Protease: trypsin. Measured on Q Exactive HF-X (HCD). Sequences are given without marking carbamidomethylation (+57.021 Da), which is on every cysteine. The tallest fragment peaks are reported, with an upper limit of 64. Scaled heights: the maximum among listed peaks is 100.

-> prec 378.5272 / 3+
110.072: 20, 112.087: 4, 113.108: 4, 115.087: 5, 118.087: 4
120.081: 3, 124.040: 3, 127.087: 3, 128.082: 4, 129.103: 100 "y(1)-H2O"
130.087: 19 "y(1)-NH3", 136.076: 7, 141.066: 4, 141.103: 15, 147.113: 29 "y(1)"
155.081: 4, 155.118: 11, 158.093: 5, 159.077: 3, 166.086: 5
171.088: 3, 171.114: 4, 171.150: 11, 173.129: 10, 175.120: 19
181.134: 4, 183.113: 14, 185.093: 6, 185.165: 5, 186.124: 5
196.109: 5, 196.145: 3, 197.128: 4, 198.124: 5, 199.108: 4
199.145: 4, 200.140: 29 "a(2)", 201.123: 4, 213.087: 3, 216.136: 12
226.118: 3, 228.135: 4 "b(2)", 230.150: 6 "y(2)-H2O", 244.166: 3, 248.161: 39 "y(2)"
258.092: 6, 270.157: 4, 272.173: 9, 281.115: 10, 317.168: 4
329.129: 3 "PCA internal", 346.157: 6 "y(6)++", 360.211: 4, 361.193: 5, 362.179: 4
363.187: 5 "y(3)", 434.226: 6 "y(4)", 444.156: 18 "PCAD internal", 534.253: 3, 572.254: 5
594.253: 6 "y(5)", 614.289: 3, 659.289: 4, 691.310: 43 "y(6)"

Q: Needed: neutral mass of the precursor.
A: By the relation M = (m/z − 1.00728) × 3, M is 1132.560 Da.

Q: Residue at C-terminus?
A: K = lysine.

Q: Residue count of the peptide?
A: The peptide is 10 residues long.

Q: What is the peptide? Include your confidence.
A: NLSKPCADTK
Match probability: 0.99

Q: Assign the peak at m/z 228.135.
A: The signal at m/z 228.135 is annotated b(2): the first 2 residues (NL), charge 1+.

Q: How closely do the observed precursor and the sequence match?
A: The deviation from the calculated m/z of 378.5255 is +4.5 ppm.

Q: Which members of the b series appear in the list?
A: b2.